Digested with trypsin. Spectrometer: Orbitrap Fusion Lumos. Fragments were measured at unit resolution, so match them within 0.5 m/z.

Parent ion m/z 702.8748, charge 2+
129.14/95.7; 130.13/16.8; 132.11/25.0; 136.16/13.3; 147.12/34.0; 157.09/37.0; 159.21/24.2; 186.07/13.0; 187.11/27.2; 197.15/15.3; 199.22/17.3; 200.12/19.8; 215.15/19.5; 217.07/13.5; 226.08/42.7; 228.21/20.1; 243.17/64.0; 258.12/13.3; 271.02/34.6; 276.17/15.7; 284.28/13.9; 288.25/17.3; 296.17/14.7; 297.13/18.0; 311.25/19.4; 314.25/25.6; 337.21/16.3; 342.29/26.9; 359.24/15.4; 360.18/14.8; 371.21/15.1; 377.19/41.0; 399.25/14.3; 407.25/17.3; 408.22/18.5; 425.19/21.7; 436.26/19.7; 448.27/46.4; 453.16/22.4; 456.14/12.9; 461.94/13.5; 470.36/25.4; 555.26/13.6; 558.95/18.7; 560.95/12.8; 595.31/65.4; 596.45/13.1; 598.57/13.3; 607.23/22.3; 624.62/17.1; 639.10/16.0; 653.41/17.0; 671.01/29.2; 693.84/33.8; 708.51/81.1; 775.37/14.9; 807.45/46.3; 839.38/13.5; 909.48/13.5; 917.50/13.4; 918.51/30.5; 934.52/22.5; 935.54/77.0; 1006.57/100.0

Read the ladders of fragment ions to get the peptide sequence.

Converting the precursor at m/z 702.8748 (2+) to neutral mass gives 1403.735 Da.

y series, read from the C-terminus, beginning at water plus a proton (19.018):
y1 147.12: +128.10 = K/Q
y2 276.17: +129.05 = E
y3 377.19: +101.02 = T
y4 448.27: +71.08 = A
y5 595.31: +147.04 = F
y6 708.51: +113.20 = L/I
y7 807.45: +98.94 = V
y8 935.54: +128.09 = K/Q
y9 1006.57: +71.03 = A
MH+ minus the last y ion: 398.17 = a gap, left open

The b ladder begins at 1.007 (a proton) and is read from the N-terminus:
b ion 157.09: +156.08 = perhaps R, or G + V (order unknown)
b ion 271.02: +113.93 = N
b ion 399.25: +128.23 = K/Q
b ion 470.36: +71.11 = A

Partial sequence: (156.08 Da)N(K/Q)A(K/Q)VLFATE(K/Q). L = Leu or Ile.

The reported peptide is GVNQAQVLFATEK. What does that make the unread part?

156.08: GV, 156.090 by calculation
Its calculated mass is 1403.741 Da, and the precursor gives 1403.735.

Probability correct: 0.90
Ion assignments: 1006.57 y9, 129.14 a2, 708.51 y6, 935.54 y8, 595.31 y5, 243.17 a3, 448.27 y4, 807.45 y7, 377.19 y3, 157.09 b2, 271.02 b3, 147.12 y1, 693.84 parent-18^2, 918.51 y8-17, 470.36 b5, 453.16 b5-17, 276.17 y2, 359.24 y3-18, 371.21 a4, 399.25 b4, 917.50 y8-18, 258.12 y2-18, 596.45 y5+i